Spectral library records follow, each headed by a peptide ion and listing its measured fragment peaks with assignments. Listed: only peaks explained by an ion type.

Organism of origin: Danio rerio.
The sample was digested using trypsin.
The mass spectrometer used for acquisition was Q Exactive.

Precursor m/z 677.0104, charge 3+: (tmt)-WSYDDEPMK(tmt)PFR
  102.056 <33> imm. E
  120.081 <79> imm. F
  136.076 <115> imm. Y
  158.092 <23> y1-NH3
  159.092 <83> imm. W
  175.119 <155> y1
  230.170 <1000> tag ion
  402.214 <47> y3-NH3
  416.251 <30> b1
  419.241 <47> y3
  502.800 <39> y6²⁺
  503.305 <42> y6²⁺ 13C
  567.321 <30> y7²⁺
  896.401 <146> b5
  1025.441 <43> b6
Probability correct: 0.99

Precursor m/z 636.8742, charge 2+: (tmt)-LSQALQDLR
  101.072 <20> imm. Q
  112.087 <19> imm. R-NH3
  158.093 <144> y1-NH3
  175.119 <351> y1
  216.098 <70> internal SQ
  230.170 <724> tag ion
  242.150 <20> internal LQ
  244.093 <27> internal QD
  271.176 <91> y2-NH3
  287.136 <66> internal SQA
  288.203 <1000> y2
  315.260 <148> a1
  343.254 <183> b1
  357.178 <27> internal LQD
  400.217 <39> internal SQAL
  412.274 <20> b2-H2O
  430.287 <130> b2
  530.350 <67> a3
  540.337 <22> b3-H2O
  558.346 <247> b3
  601.387 <29> a4
  629.383 <321> b4
  714.472 <23> a5
  715.412 <49> y6
  742.465 <112> b5
  870.523 <53> b6
  930.503 <132> y8
  985.552 <247> b7
Probability correct: 0.99